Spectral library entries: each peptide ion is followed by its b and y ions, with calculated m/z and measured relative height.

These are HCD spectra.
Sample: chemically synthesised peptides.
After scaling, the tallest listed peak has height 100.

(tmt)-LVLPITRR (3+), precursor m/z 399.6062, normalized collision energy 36
175.1190 ... 52 [y1]
216.6375 ... 2 [y3 2+]
321.7059 ... 31 [y5 2+]
331.2201 ... 2 [y2]
343.2543 ... 63 [b1]
378.2480 ... 9 [y6 2+]
427.7822 ... 7 [y7 2+]
432.2677 ... 12 [y3]
442.3227 ... 100 [b2]
511.8498 ... 4 [b7 2+]
545.3518 ... 7 [y4]
555.4067 ... 58 [b3]
642.4045 ... 21 [y5]
755.4886 ... 3 [y6]
765.5436 ... 2 [b5]
854.5571 ... 3 [y7]

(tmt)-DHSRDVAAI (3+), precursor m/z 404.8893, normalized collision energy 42
132.1019 ... 37 [y1]
203.1390 ... 7 [y2]
241.6317 ... 5 [b2 2+]
285.1477 ... 3 [b3 2+]
345.1971 ... 30 [b1]
363.1982 ... 11 [b4 2+]
420.7117 ... 100 [b5 2+]
470.2459 ... 20 [b6 2+]
482.2561 ... 10 [b2]
505.7645 ... 6 [b7 2+]
541.2830 ... 1 [b8 2+]
569.2881 ... 4 [b3]

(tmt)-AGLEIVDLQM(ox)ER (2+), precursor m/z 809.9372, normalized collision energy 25
175.1190 ... 22 [y1]
301.2073 ... 19 [b1]
358.2288 ... 7 [b2]
471.3128 ... 19 [b3]
579.2555 ... 6 [y4]
600.3555 ... 27 [b4]
692.3396 ... 100 [y5]
713.4395 ... 16 [b5]
807.3665 ... 13 [y6]
812.5079 ... 17 [b6]
906.4349 ... 10 [y7]
927.5349 ... 98 [b7]
1019.5190 ... 15 [y8]
1040.6189 ... 7 [b8]
1148.5616 ... 8 [y9]
1168.6775 ... 6 [b9]
1318.6671 ... 6 [y11]

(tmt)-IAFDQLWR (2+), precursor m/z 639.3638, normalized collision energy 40
175.1190 ... 98 [y1]
343.2543 ... 48 [b1]
361.1983 ... 15 [y2]
414.2914 ... 45 [b2]
474.2823 ... 9 [y3]
561.3598 ... 27 [b3]
602.3409 ... 100 [y4]
676.3867 ... 99 [b4]
717.3679 ... 7 [y5]
804.4453 ... 60 [b5]
864.4363 ... 11 [y6]
917.5294 ... 16 [b6]
935.4734 ... 36 [y7]

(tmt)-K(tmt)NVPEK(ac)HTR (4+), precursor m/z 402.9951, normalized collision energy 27
175.1190 ... 16 [y1]
207.1164 ... 23 [y3 2+]
276.1666 ... 38 [y2]
292.1692 ... 57 [y4 2+]
351.2392 ... 38 [b2 2+]
400.7733 ... 89 [b3 2+]
405.2169 ... 15 [y6 2+]
413.2256 ... 61 [y3]
445.2713 ... 8 [b7 3+]
478.9538 ... 7 [b8 3+]
513.8210 ... 100 [b5 2+]
583.3311 ... 14 [y4]
598.8738 ... 25 [b6 2+]
712.3737 ... 9 [y5]
809.4265 ... 9 [y6]

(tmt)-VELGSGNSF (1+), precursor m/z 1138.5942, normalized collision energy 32
253.1183 ... 2 [y2]
329.2386 ... 39 [b1]
458.2812 ... 100 [b2]
568.2361 ... 2 [y6]
571.3653 ... 53 [b3]
628.3867 ... 40 [b4]
681.3203 ... 3 [y7]
715.4188 ... 29 [b5]
772.4402 ... 20 [b6]
810.3629 ... 2 [y8]
886.4832 ... 40 [b7]
973.5152 ... 21 [b8]

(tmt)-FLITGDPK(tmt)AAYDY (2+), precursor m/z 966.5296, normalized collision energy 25
377.2386 ... 14 [b1]
490.3227 ... 18 [b2]
603.4067 ... 20 [b3]
665.9104 ... 8 [b8 2+]
701.4290 ... 9 [b9 2+]
704.4544 ... 7 [b4]
736.9475 ... 15 [b10 2+]
761.4759 ... 2 [b5]
818.4792 ... 16 [b11 2+]
875.9926 ... 55 [b12 2+]
876.5028 ... 100 [b6]
1056.5563 ... 43 [y7]
1228.6047 ... 2 [y9]
1329.6525 ... 3 [y10]

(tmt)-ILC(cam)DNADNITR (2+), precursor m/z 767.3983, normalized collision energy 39
175.1190 ... 49 [y1]
276.1666 ... 12 [y2]
343.2543 ... 64 [b1]
389.2507 ... 7 [y3]
456.3383 ... 36 [b2]
503.2936 ... 100 [y4]
616.3690 ... 14 [b3]
618.3206 ... 5 [y5]
689.3577 ... 5 [y6]
731.3959 ... 28 [b4]
803.4006 ... 38 [y7]
845.4388 ... 11 [b5]
916.4760 ... 5 [b6]
918.4276 ... 6 [y8]
1031.5029 ... 19 [b7]
1078.4583 ... 10 [y9]
1145.5459 ... 11 [b8]
1191.5422 ... 16 [y10]
1258.6299 ... 1 [b9]